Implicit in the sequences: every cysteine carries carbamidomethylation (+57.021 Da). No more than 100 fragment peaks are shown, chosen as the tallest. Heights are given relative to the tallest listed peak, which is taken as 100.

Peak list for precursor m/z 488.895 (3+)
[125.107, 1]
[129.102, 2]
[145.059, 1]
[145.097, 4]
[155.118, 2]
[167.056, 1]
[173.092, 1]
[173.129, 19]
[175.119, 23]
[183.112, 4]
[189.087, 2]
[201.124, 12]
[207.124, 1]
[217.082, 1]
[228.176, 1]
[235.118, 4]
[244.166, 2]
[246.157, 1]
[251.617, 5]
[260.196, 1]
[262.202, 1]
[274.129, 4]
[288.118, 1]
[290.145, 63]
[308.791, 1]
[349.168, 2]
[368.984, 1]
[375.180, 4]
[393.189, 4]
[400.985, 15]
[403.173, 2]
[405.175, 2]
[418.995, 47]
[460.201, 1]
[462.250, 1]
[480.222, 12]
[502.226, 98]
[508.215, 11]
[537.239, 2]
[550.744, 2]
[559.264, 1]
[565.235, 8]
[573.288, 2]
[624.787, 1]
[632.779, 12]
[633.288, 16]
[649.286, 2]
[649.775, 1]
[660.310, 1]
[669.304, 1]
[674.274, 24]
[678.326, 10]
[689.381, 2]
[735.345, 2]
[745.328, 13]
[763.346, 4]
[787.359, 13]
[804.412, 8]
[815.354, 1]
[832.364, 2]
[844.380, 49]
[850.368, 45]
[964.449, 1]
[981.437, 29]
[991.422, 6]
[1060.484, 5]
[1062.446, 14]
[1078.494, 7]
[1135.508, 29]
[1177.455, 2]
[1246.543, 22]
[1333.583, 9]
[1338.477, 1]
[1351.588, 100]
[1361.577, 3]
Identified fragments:
- a2, 173.129
- y1, 175.119
- b2-H2O, 183.112
- internal SE-CO, 189.087
- b2, 201.124
- internal PH-CO, 207.124
- internal SE, 217.082
- internal PH, 235.118
- y4^2+, 251.617
- y2, 290.145
- y3, 405.175
- y4, 502.226
- y12^2+, 632.779
- b7-H2O, 660.310
- y6, 674.274
- b7, 678.326
- y7, 787.359
- y8, 844.380
- y9, 981.437
- y10-H2O, 1060.484
- y10, 1078.494
- y11, 1135.508
- y12-H2O, 1246.543
- y13-H2O, 1333.583
- y13, 1351.588
Best hit: LSEGPHGLGDPDDR (99%)
Molecular formula: C60H93N19O24; Monoisotopic mass: 1463.6641 Da; Matched intensity: 67%; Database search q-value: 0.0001; Protein's organism: Trichoplusia ni; Measured neutral mass: 1463.663 Da; Residues the ladder does not order: G9-D10

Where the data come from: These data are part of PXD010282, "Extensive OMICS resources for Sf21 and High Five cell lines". The study covers Spodoptera frugiperda and Trichoplusia ni. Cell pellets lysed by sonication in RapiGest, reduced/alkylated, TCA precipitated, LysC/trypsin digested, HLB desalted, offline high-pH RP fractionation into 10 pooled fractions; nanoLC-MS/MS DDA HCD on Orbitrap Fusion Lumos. Conditions of this sample: strain: High Five; material: cells; extract: tryptic peptides, high pH reversed-phase prefractionated; method: MaxQuant Andromeda peak list, HCD FTMS. Digestion: trypsin. The peak lists were processed by MaxQuant, which moves fragments of known charge to their 1+ m/z.